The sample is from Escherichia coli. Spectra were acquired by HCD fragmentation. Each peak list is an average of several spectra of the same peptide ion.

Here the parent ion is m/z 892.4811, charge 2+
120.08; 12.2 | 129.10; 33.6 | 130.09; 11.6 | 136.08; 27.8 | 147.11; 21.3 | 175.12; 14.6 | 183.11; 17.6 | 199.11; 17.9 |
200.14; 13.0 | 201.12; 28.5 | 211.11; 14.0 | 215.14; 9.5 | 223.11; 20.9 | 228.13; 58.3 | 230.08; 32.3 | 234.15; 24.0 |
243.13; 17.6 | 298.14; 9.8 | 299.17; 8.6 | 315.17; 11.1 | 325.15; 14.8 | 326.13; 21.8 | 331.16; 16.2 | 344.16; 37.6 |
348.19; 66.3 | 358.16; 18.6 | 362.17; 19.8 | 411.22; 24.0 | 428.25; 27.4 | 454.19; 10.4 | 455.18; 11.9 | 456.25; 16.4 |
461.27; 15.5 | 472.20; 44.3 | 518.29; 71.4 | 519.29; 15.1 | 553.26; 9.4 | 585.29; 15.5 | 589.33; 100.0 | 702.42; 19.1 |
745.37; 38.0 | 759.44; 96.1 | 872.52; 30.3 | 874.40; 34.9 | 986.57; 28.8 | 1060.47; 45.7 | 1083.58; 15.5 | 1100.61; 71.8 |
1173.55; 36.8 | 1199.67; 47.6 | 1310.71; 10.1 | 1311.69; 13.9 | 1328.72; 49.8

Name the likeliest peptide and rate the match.
INDIEVNNLGIAGINSK, 99%

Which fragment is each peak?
{"147.11": "y1", "234.15": "y2", "348.19": "y3", "461.27": "y4", "518.29": "y5", "589.33": "y6", "702.42": "y7", "759.44": "y8", "872.52": "y9", "986.57": "y10", "1100.61": "y11", "1199.67": "y12", "1328.72": "y13", "228.13": "b2", "456.25": "b4", "585.29": "b5", "129.10": "y1-H2O", "130.09": "y1-NH3", "331.16": "y3-NH3", "428.25": "y9-NH3^2", "1083.58": "y11-NH3", "1310.71": "y13-H2O", "1311.69": "y13-NH3", "211.11": "b2-NH3", "325.15": "b3-H2O", "326.13": "b3-NH3", "200.14": "a2", "315.17": "a3", "215.14": "internal IE-CO", "230.08": "internal ND", "243.13": "internal IE", "299.17": "internal GIAG", "358.16": "internal DIE", "472.20": "internal NDIE"}